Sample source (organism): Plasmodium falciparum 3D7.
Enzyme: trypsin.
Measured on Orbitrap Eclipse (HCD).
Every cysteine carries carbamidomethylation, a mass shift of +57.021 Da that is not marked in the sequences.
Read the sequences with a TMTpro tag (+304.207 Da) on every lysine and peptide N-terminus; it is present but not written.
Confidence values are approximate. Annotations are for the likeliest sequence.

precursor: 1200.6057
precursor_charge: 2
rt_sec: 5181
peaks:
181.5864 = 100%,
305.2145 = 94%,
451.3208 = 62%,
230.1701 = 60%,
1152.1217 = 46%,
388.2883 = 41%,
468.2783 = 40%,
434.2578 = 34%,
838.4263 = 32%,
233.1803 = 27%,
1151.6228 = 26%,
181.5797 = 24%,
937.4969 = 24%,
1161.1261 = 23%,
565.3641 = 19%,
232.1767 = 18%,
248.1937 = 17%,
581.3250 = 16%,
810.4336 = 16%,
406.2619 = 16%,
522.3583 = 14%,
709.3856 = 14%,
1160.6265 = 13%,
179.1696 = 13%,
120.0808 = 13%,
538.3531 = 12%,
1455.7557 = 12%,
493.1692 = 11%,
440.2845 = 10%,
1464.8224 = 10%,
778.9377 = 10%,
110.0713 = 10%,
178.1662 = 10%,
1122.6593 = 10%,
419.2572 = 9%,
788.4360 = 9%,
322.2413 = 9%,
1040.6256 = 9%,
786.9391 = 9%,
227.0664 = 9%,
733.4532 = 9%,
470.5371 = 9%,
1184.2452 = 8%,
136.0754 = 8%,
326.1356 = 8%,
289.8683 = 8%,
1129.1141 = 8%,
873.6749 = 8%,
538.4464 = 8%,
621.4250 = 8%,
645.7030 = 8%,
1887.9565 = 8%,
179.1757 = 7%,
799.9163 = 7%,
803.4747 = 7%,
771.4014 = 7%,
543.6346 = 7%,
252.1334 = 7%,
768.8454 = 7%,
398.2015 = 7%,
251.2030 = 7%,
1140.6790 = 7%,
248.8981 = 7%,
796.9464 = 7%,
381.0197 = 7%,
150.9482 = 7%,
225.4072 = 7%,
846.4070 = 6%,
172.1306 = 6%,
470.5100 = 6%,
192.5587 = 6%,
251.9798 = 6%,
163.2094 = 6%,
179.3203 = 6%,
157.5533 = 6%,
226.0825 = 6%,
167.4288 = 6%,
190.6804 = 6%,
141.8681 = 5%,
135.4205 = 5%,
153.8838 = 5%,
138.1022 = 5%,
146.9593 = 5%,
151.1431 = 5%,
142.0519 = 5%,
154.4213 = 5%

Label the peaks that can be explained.
  451.3208 y1
  522.3583 y2
  621.4250 y3
  434.2578 b1
  581.3250 b2
  709.3856 b3
  838.4263 b4
  937.4969 b5
  1122.6593 y7-98
  1464.8224 y10-98
  406.2619 a1
  810.4336 a4
  1151.6228 p-98^2
  120.0808 immonium F
  305.2145 tag ion
  1152.1217 p-98^2 13C

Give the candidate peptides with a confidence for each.
EFQEVNERFS[+79.9663]EVAK
How sure: very strong

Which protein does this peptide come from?
Plasmodium RESA N-terminal domain-containing protein (PF3D7_0532300, Q8I3F1), residues 450 to 463.